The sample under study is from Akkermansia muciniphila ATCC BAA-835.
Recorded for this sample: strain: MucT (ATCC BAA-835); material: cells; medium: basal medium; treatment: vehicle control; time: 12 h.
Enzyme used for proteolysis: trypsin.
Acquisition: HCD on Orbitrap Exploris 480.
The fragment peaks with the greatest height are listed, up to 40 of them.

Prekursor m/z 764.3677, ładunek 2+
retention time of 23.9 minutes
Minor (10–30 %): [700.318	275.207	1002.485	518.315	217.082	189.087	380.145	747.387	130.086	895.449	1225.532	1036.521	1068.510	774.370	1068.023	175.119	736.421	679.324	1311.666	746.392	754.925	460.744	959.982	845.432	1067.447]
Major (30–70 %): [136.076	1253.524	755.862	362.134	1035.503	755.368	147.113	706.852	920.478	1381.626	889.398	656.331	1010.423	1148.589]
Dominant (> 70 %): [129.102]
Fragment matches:
y1 +K	147.113
y2 +K	275.207
y7	920.478
y7²⁺	460.744
y8 +D	1035.503
y9 +L	1148.589
y10²⁺ +Y	656.331
y11²⁺ +T	706.852
b2 +DT	217.082
b3 +Y	380.145
b8	1010.423
b9 +G	1067.447
b10 +W	1253.524
b11 +K	1381.626
y1-H2O	129.102
y1-NH3	130.086
b3-H2O	362.134
a2	189.087
a10	1225.532
p-H2O²⁺	755.368
imm Y	136.076
Peptide: DTYLDMRDGWKK (prob. 99%)
Modifications: none
Chemical formula: C67H102N18O21S
Precursor mass error: +1.4 ppm
Intensity explained: 67%
From protein: Beta-galactosidase (Amuc_1686, B2UM60)
Residues: 542-553
Order taken from the database: M6-D8